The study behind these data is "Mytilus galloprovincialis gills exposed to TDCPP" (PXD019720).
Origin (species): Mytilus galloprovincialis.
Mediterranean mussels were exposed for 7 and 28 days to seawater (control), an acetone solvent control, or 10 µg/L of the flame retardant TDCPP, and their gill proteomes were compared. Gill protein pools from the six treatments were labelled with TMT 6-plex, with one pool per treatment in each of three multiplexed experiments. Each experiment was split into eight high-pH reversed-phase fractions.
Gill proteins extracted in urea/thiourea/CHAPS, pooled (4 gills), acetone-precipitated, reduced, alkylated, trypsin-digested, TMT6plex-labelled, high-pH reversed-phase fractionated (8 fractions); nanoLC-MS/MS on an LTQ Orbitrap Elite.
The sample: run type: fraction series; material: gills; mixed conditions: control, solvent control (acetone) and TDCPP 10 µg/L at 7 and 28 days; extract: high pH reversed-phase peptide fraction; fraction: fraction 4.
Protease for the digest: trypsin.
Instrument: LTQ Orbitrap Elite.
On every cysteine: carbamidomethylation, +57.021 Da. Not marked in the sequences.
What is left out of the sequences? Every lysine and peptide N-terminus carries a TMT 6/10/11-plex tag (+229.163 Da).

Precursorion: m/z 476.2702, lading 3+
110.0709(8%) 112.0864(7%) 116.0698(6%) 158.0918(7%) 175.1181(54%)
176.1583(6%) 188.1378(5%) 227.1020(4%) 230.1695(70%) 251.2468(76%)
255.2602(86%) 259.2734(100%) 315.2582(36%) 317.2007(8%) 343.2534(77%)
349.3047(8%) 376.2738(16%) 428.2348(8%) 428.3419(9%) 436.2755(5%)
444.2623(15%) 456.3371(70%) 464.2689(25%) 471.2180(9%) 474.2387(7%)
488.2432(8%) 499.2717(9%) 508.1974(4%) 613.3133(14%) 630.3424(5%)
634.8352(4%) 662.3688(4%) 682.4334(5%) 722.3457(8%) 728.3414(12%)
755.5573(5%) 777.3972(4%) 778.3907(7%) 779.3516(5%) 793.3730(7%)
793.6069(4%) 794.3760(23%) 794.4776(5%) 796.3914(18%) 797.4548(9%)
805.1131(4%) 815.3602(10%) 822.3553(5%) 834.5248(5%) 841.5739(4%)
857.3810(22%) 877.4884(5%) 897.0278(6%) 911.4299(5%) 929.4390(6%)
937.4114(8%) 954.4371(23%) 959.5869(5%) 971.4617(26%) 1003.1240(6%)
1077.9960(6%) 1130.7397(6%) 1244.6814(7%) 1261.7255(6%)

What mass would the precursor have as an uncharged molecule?
Multiplying (m/z − 1.00728) by 3 gives a neutral mass of 1425.789 Da.

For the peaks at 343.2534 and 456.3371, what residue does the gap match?
The distance between the peaks is 113.0837, which fits the residue mass of leucine or isoleucine (L/I), 113.0841.

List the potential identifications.
LIPEDNANRR [99%]

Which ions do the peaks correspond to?
immonium R-NH3 (112.0864), y_1-NH3 (158.0918), y_1 (175.1181), cleaved tag (230.1695), a_1 (315.2582), b_1 (343.2534), y_3-NH3 (428.2348), a_2 (428.3419), b_2 (456.3371), y_4-NH3 (499.2717), y_5-NH3 (613.3133), y_5 (630.3424), b_4 (682.4334), y_6-NH3 (728.3414), b_5 (797.4548), y_7-NH3 (857.3810), y_8-NH3 (954.4371), y_8 (971.4617)

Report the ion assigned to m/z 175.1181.
The m/z 175.1181 peak is y_1, meaning the last residue (R), charge 1+.

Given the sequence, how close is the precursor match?
The calculated m/z is 476.2703, so the error is -0.2 ppm.